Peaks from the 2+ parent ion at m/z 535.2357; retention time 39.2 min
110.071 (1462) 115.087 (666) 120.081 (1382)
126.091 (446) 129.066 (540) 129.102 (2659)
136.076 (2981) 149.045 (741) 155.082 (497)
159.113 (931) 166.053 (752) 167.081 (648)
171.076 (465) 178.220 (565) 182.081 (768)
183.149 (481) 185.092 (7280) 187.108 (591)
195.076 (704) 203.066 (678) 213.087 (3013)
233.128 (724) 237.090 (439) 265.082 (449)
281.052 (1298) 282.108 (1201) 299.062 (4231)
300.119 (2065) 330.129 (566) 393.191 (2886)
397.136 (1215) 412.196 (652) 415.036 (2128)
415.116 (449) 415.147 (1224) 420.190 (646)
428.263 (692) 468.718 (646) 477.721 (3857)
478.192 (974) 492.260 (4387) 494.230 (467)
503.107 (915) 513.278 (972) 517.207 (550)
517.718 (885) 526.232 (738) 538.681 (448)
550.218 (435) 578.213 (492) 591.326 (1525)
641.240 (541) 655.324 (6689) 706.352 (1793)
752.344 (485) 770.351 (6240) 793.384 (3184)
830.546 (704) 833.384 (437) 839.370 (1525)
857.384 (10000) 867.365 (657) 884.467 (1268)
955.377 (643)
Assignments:
* 166.053 = y1
* 237.090 = y2
* 393.191 = y3
* 492.260 = y4
* 655.324 = y5
* 770.351 = y6
* 857.384 = y7
* 477.721 = y8++
* 213.087 = b2
* 300.119 = b3
* 415.147 = b4
* 578.213 = b5
* 833.384 = b7
* 428.263 = y4-CH4SO
* 591.326 = y5-CH4SO
* 706.352 = y6-CH4SO
* 752.344 = y6-H2O
* 793.384 = y7-CH4SO
* 839.370 = y7-H2O
* 420.190 = y7-H2O++
* 468.718 = y8-H2O++
* 195.076 = b2-H2O
* 282.108 = b3-H2O
* 397.136 = b4-H2O
* 185.092 = a2
* 550.218 = a5
* 526.232 = p-H2O++
* 203.066 = int. SD
* 136.076 = immonium Y
Candidate peptides:
  DPSDYVRAM(+15.99) (confidence 99%)
Molecular formula: C44H68N12O17S
Calculated monoisotopic mass: 1068.4546 Da
Species: Homo sapiens
Neutral mass: 1068.457 Da
Order taken from the database: none

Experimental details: Source organism: Homo sapiens. These peptides were analyzed without prior protease digestion. Data were collected with HCD fragmentation on Orbitrap Fusion Lumos.